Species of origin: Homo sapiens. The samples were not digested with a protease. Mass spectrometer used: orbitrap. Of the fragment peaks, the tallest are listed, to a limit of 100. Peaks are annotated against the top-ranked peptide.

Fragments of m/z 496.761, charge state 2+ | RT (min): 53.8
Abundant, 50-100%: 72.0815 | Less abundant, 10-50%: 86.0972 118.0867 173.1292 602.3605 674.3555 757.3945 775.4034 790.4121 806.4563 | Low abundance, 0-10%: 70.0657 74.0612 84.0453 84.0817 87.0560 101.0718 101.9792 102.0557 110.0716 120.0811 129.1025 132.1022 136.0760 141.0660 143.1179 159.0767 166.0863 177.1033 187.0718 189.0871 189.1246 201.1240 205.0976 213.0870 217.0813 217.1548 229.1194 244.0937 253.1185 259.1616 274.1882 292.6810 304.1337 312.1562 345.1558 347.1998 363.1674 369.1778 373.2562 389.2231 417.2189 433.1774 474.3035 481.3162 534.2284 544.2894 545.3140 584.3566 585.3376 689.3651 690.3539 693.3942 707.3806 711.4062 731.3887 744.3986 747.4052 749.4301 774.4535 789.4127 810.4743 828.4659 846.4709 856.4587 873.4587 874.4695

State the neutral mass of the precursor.
991.507 Da = 2 × (m/z − 1.00728).

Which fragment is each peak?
{"imm. V": 72.0815, "imm. T": 74.0612, "imm. E-H2O": 84.0453, "imm. Q": 101.0718, "imm. E": 102.0557, "y1": 118.0867, "imm. F": 120.0811, "a2": 159.0767, "internal-TV-CO": 173.1292, "internal-GF-CO": 177.1033, "b2": 187.0718, "internal-TV": 201.1240, "internal-GF": 205.0976, "b3": 244.0937, "y2": 274.1882, "y5-H2O²⁺": 292.6810, "y3": 373.2562, "y4": 474.3035, "y5-H2O": 584.3566, "y5-NH3": 585.3376, "y5": 602.3605, "y6": 749.4301, "y7": 806.4563}

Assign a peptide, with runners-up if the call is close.
GEGFQTVRV [very high]

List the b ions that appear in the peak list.
b2 and b3.

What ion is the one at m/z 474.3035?
Identity of m/z 474.3035: y4 - the last 4 residues (TVRV), charge 1+.

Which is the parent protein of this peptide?
Autophagy-related protein 13 (ATG13, O75143), residues 165 to 173.